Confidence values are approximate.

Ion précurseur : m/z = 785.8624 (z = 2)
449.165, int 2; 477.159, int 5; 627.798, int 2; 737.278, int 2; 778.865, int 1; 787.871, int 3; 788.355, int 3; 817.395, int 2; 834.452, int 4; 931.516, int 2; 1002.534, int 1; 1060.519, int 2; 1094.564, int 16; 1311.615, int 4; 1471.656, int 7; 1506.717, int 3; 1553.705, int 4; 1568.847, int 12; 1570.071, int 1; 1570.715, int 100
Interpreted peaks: 834.45 = y6, 1094.56 = y8, 627.80 = y9(2+), 1311.62 = y10, 1471.66 = y11, 477.16 = b4, 737.28 = b6, 449.17 = a4, 1570.72 = parent
First choice: VC[Carbamidomethyl]GC[Carbamidomethyl]PYGM[Oxidation]K[hydroxyisobutyryl]LQR - outside chance, 35%

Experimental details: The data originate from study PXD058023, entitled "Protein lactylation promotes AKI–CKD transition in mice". The analysed material came from Mus musculus. The enzyme used for digestion was trypsin. The experiment used timsTOF Pro as its mass spectrometer. Charge deconvolution was applied to those fragments whose charge was readable.